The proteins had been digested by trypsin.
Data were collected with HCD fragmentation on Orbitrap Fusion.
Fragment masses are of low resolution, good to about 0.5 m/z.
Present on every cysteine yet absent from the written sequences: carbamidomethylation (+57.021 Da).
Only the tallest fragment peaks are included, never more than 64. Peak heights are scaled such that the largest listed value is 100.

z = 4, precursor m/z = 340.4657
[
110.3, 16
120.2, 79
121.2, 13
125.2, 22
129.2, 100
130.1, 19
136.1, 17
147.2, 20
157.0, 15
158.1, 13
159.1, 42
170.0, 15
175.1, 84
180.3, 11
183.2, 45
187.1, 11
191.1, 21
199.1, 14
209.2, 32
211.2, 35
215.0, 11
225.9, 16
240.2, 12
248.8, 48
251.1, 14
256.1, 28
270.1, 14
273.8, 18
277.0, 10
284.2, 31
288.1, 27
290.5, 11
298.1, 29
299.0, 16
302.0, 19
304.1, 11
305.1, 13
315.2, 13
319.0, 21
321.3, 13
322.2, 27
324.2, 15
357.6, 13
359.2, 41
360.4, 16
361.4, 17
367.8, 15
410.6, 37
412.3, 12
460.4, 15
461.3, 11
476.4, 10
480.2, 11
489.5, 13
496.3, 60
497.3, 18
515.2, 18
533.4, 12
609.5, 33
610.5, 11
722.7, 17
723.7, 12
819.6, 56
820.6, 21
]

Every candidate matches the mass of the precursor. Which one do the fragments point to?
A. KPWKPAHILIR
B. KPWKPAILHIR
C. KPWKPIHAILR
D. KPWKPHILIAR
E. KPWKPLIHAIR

Pick E, KPWKPLIHAIR.

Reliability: confident
Peak identities: 159.1 -> Imm-W; 175.1 -> y1; 180.3 -> y3²⁺; 209.2 -> b2-NH3; 248.8 -> y4²⁺; 288.1 -> y2; 359.2 -> y3; 410.6 -> y7²⁺; 412.3 -> b3; 496.3 -> y4; 497.3 -> y4 iso1; 609.5 -> y5; 610.5 -> y5 iso1; 819.6 -> y7; 820.6 -> y7 iso1